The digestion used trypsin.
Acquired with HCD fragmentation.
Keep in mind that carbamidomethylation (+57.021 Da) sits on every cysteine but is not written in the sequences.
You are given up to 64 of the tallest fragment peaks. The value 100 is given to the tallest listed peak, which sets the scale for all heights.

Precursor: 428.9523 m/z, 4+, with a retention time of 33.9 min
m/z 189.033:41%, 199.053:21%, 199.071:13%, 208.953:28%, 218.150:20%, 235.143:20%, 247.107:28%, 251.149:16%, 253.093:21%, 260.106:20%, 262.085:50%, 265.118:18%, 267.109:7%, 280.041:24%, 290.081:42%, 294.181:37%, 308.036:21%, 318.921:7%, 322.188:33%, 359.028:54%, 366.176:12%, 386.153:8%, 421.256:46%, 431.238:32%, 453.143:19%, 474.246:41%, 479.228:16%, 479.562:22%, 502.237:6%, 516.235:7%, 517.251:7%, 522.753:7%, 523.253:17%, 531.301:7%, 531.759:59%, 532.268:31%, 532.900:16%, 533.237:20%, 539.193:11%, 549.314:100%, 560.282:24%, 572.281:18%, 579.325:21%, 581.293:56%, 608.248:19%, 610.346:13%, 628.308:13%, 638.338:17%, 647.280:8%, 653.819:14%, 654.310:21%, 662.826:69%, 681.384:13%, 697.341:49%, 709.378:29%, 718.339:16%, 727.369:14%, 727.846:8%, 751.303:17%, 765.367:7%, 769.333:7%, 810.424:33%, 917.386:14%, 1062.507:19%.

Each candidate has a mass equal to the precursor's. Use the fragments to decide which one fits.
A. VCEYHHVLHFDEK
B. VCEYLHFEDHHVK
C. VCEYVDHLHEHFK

Answer C: VCEYVDHLHEHFK. Matched ions (b and y): 3 for A, 3 for B and 11 for C.

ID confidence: secure
Annotation: 260.11 b2; 294.18 y2; 366.18 int DHL; 431.24 y3; 453.14 int CEY; 474.25 y7^2+; 517.25 int HLHE; 522.75 y8-H2O^2+; 531.76 y8^2+; 560.28 y4; 581.29 y9^2+; 653.82 y10-H2O^2+; 654.31 y10-NH3^2+; 662.83 y10^2+; 697.34 y5; 718.34 y11-H2O^2+; 810.42 y6; 1062.51 y8